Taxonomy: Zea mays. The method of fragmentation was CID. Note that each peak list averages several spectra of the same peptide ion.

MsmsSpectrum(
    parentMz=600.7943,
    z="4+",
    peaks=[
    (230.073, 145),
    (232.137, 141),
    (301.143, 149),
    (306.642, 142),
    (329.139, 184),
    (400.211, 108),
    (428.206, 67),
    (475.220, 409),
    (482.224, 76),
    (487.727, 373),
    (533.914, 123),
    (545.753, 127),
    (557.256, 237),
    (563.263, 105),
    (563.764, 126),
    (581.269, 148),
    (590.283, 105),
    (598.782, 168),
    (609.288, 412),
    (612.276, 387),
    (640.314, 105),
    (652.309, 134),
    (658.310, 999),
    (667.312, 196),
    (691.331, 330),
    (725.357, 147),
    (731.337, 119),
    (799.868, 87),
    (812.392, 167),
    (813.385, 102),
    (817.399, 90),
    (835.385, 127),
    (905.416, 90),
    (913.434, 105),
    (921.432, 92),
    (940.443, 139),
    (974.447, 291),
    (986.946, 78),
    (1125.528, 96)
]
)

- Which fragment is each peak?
  230.073 = b3, 232.137 = y2, 301.143 = a4, 306.642 = y6^2+, 329.139 = b4, 400.211 = a5, 428.206 = b5, 475.220 = y5, 557.256 = y18^3+, 563.263 = y13^2+, 563.764 = y13^2+ M+1, 590.283 = y19^3+, 598.782 = y14^2+, 609.288 = y20^3+, 612.276 = y6, 658.310 = y21^3+, 667.312 = y15^2+, 691.331 = y22^3+, 725.357 = y7, 731.337 = y16^2+, 799.868 = y17^2+, 812.392 = y8, 813.385 = y8 M+1, 835.385 = y18^2+, 913.434 = y20^2+, 921.432 = b10-18, 940.443 = y10, 986.946 = y21^2+, 1125.528 = y13

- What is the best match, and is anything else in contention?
  #1 GGDVVFGVAHQHAGGAGASLHGADGR (99%)

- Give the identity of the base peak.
  m/z 658.310 is labelled y21^3+, which refers to the last 21 residues (FGVAHQHAGGAGASLHGADGR), charge 3+.

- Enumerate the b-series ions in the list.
  b3, b4 and b5.

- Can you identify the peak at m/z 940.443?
  The ion at m/z 940.443 is y10, corresponding to the last 10 residues (GASLHGADGR), charge 1+.

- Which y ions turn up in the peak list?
  y2, y5, y6, y7, y8, y10, y13, y14, y15, y16, y17, y18, y19, y20, y21 and y22.